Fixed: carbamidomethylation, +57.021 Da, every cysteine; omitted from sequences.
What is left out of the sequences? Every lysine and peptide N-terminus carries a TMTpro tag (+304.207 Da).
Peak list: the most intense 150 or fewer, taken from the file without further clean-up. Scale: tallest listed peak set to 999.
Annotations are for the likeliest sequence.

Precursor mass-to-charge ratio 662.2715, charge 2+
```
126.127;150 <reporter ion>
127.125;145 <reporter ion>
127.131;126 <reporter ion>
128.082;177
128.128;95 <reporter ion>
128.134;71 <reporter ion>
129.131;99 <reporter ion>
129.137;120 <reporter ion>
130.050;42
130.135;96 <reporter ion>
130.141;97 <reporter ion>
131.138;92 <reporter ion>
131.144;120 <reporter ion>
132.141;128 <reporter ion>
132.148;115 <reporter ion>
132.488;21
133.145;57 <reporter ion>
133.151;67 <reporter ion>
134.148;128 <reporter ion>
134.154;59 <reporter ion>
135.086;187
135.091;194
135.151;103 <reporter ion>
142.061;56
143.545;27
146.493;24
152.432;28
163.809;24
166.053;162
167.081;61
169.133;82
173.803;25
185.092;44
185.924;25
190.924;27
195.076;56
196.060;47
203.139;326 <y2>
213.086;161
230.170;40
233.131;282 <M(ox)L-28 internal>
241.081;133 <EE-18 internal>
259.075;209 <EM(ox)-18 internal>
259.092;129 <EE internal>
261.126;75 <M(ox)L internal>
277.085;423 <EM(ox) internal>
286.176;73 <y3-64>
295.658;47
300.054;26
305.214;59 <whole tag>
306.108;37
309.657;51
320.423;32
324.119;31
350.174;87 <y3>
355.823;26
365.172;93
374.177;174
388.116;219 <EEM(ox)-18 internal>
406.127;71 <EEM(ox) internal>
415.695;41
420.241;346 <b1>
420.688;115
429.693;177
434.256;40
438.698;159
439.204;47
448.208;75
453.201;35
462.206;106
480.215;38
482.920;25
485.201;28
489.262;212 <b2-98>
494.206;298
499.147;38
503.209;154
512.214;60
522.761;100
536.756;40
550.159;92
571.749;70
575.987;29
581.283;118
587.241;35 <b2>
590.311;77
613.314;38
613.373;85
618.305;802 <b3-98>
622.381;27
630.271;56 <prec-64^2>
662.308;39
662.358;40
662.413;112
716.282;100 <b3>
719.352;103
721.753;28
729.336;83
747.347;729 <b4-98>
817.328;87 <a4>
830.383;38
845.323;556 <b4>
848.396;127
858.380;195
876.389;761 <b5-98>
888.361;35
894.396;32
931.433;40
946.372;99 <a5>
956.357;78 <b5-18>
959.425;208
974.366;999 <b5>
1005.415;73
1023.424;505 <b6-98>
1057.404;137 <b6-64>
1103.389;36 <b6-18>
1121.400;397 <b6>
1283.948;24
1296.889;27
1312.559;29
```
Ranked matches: {"DS(ph)EEEM(ox)LA": "99%"}
Formula: C44[13C]7H84N9[15N]2O25PS; Calculated monoisotopic mass: 1322.5274 Da; Precursor error: +0.8 ppm; From protein: Periodic tryptophan protein 2 homolog (PWP2, Q15269); Protein's organism: Homo sapiens; Residues the ladder does not order: L7-A8

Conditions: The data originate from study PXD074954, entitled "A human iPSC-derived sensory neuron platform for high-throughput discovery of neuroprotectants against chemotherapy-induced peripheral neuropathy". The origin of the sample is Homo sapiens. Conditions of this sample: run type: fraction series; extract: Fe-NTA phosphopeptide enrichment; fraction: 15. Protein cleavage by trypsin. Instrument and fragmentation method: Orbitrap Ascend, HCD.